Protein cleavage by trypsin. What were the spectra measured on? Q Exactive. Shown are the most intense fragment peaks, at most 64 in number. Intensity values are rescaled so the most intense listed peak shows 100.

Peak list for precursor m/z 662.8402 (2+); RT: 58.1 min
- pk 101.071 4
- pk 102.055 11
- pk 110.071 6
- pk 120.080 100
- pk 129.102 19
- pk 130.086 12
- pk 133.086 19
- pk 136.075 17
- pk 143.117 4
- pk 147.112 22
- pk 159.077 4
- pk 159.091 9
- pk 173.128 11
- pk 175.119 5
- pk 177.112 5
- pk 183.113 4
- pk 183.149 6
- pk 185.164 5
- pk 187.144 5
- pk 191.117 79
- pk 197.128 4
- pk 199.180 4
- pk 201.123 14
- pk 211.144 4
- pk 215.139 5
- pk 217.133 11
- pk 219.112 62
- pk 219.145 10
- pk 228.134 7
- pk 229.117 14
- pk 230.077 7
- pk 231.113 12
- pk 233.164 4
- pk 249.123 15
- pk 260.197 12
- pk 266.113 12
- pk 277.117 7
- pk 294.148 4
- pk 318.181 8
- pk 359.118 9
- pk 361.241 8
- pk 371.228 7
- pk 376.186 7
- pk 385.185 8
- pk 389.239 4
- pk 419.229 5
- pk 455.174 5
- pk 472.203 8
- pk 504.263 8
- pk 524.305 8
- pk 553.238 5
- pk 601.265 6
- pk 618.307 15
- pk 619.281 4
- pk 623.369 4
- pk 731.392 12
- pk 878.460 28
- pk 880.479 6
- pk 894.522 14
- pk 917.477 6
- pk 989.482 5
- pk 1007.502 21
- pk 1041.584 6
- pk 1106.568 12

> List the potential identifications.
#1 AFVEFLNDEIK, secure

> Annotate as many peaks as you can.
y1 +K 147.112
y2 +I 260.197
y3 +E 389.239
y4 +D 504.263
y5 +N 618.307
y6 +L 731.392
y7 +F 878.460
y8 +E 1007.502
y9 +V 1106.568
b2 +AF 219.112
b3 +V 318.181
y1-H2O 129.102
y1-NH3 130.086
y3-H2O 371.228
y8-H2O 989.482
a2 191.117
int. VE-CO 201.123
int. LN 228.134
int. VE 229.117
int. ND 230.077
int. EF-CO 249.123
int. EF 277.117
int. NDE 359.118
int. FVE 376.186
int. LNDE 472.203
E immonium 102.055
F immonium 120.080